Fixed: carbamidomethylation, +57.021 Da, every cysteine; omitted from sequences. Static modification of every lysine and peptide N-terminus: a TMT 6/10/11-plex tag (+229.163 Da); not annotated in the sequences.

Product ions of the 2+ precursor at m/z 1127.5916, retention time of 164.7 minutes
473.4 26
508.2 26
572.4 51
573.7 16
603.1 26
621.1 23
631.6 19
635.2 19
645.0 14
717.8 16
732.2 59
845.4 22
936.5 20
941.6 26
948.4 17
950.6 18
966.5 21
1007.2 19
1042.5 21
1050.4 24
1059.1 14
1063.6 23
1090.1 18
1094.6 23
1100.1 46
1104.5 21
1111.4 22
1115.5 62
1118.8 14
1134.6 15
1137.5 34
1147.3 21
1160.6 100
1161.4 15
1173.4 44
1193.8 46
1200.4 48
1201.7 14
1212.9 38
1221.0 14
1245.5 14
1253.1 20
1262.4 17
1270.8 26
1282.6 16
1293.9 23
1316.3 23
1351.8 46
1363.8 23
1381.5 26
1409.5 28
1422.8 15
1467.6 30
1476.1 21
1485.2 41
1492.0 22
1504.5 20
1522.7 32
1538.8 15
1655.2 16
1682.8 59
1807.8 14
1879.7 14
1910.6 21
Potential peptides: {"MFLENETWELCPVK": "98%"}
Modified residues: only the fixed ones | Calculated mass: 2253.1579 Da | Matched intensity: 26% | Backbone bonds with an ion: 6 of 13 | Source protein: Syndetin (VPS50, Q96JG6) | Position in protein: 462-475 | Observed mass: 2253.169 Da | Residues whose order the peaks leave open: M1-F2, L3-E6, W8-E9, P12-K14
Annotation: 508.2 b2 | 572.4 y3 | 631.6 y8^2 | 732.2 y4 | 845.4 y5 | 1094.6 b7 | 1118.8 parent-18^2 | 1160.6 y7 | 1409.5 b9 | 1522.7 b10 | 1682.8 b11

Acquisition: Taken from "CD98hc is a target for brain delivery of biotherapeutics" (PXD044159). The specimen is from Homo sapiens. Cleaved with trypsin. MS instrument: Orbitrap Fusion | fragmentation: CID. MS2 resolution: low (0.5 m/z tolerance).